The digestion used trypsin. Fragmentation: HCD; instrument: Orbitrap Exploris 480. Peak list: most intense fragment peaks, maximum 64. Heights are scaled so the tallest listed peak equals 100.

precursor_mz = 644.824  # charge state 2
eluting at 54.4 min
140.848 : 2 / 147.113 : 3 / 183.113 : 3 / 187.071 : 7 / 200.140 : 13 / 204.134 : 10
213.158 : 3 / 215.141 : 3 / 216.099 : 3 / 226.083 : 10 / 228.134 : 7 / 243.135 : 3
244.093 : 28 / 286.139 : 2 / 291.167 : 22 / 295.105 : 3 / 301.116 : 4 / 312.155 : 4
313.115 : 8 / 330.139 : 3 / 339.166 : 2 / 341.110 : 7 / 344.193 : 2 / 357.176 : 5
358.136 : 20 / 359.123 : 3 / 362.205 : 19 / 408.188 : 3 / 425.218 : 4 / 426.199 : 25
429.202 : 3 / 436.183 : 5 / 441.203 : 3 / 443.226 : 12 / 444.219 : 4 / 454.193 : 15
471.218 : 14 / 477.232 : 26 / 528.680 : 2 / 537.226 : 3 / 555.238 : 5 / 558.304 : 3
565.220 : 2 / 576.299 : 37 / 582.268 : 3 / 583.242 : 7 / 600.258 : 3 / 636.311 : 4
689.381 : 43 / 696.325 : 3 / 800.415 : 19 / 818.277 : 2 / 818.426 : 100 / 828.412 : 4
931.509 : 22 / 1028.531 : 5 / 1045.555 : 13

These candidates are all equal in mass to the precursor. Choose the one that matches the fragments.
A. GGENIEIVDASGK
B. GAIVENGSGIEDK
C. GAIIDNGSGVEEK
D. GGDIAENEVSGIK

A
b and y ion matches: 14 for A, 1 for B, 1 for C and 1 for D.

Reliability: very high
Peak annotations: 147.113 (y1); 187.071 (int. GE); 200.140 (int. NI-CO); 204.134 (y2); 213.158 (int. IV); 215.141 (int. IE-CO); 216.099 (a3); 226.083 (b3-H2O); 228.134 (int. NI); 243.135 (int. IE); 244.093 (b3); 286.139 (int. VDA); 291.167 (y3); 301.116 (int. GEN); 330.139 (a4); 339.166 (int. ENI-H2O); 341.110 (b4-NH3); 344.193 (y4-H2O); 357.176 (int. ENI); 358.136 (b4); 362.205 (y4); 443.226 (a5); 454.193 (b5-NH3); 471.218 (b5); 477.232 (y5); 576.299 (y6); 583.242 (b6-NH3); 600.258 (b6); 636.311 (prec-NH3 2+); 689.381 (y7); 696.325 (b7-NH3); 800.415 (y8-H2O); 818.426 (y8); 931.509 (y9); 1028.531 (y10-NH3); 1045.555 (y10)